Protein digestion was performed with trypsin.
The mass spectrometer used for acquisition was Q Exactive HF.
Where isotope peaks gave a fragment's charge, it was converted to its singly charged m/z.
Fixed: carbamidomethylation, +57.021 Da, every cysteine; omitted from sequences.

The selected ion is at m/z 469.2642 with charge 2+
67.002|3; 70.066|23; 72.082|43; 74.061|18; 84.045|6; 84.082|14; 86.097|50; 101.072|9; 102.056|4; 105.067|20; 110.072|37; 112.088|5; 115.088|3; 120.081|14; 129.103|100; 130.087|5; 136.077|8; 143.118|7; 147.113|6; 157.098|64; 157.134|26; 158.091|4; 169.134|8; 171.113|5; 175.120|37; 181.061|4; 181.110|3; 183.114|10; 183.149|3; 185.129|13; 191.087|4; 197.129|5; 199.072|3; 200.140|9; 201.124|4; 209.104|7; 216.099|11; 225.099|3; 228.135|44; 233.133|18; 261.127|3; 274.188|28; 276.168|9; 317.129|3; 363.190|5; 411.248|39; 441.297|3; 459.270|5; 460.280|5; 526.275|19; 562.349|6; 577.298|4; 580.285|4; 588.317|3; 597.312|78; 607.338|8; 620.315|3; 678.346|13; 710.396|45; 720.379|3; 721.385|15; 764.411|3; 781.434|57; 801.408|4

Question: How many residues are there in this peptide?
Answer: Peptide length = 9 residues.

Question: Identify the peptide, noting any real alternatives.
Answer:
#1 GVALADHVR, 0.99

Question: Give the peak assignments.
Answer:
- 175.12: y1
- 274.19: y2
- 411.25: y3
- 526.28: y4
- 597.31: y5
- 710.40: y6
- 781.43: y7
- 157.10: b2
- 228.14: b3
- 158.09: y1-17
- 580.29: y5-17
- 764.41: y7-17
- 129.10: a2
- 200.14: a3
- 143.12: int(VA-28)
- 157.13: int(AL-28)
- 171.11: int(VA)
- 185.13: int(AL)
- 72.08: immonium V
- 86.10: immonium L/I
- 110.07: immonium H
- 112.09: immonium R-17